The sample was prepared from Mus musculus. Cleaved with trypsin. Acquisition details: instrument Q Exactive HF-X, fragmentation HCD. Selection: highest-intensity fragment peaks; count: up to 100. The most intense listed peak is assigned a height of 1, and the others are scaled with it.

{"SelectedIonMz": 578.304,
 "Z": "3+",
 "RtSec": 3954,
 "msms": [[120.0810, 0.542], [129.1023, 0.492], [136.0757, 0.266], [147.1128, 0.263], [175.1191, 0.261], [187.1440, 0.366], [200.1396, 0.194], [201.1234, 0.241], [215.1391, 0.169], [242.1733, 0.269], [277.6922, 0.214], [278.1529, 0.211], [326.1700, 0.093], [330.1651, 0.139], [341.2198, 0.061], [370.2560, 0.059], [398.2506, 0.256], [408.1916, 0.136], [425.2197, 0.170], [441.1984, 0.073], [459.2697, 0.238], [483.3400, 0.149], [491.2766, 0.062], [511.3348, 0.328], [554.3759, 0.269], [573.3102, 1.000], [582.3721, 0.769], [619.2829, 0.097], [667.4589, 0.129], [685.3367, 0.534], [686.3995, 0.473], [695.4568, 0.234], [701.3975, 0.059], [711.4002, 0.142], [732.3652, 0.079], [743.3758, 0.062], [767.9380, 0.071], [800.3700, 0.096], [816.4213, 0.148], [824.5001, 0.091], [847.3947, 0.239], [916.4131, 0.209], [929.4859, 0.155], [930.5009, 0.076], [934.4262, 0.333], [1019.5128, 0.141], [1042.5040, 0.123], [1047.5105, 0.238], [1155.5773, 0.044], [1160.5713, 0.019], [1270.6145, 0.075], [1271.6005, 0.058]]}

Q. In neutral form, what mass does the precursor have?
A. 1731.890 Da, where the mass equals 3 times (m/z − 1.00728).

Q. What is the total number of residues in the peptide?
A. Peptide length = 15 residues.

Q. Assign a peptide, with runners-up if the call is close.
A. FARDELDSLINGNIR
Confidence: 99%

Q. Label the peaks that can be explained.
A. 120.0810 [imm. F], 175.1191 [y1], 341.2198 [int(LIN)], 459.2697 [y4], 573.3102 [y5], 619.2829 [b5], 686.3995 [y6], 732.3652 [b6], 847.3947 [b7], 916.4131 [b8-H2O], 934.4262 [b8], 1019.5128 [a9], 1047.5105 [b9]

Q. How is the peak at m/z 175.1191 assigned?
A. The ion observed at m/z 175.1191 is y1. It represents the last residue (R), charge 1+.

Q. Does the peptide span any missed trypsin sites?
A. The enzyme failed to cut after R3, giving a count of 1.

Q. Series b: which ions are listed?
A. b5, b6, b7, b8 and b9.